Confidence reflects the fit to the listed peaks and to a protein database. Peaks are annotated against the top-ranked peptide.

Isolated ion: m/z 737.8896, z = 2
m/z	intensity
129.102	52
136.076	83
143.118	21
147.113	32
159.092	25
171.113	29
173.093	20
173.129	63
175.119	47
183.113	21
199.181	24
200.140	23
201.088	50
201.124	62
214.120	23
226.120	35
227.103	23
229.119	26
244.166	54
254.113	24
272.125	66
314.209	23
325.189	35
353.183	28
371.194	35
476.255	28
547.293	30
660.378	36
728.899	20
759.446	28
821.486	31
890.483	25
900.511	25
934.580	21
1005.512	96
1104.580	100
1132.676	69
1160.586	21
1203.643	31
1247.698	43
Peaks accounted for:
mz,ion
129.10,y1-H2O
143.12,internal AV-CO
147.11,y1
171.11,internal AV
173.09,a2
201.09,b2
244.17,y2
254.11,b3-H2O
272.13,b3
353.18,b4-H2O
371.19,b4
476.26,y4
547.29,y5
660.38,y6
759.45,y7
890.48,y8
1005.51,y9
1104.58,y10
1203.64,y11
Assignment: EAAVVDMVLATMPK 0.99
PTMs: none; Calculated monoisotopic mass: 1473.7571 Da; Error: +5.1 ppm; Share of listed intensity explained: 51%; Measured neutral mass: 1473.765 Da; Order taken from the database: E1-A2, T11-M12

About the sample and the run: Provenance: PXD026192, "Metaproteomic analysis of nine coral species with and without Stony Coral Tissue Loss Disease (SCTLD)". The sample: organism: Diploria labyrinthiformis; material: coral nubbin (tissue with skeleton). Proteins were digested with trypsin. Note that the instrument was Orbitrap Fusion Lumos.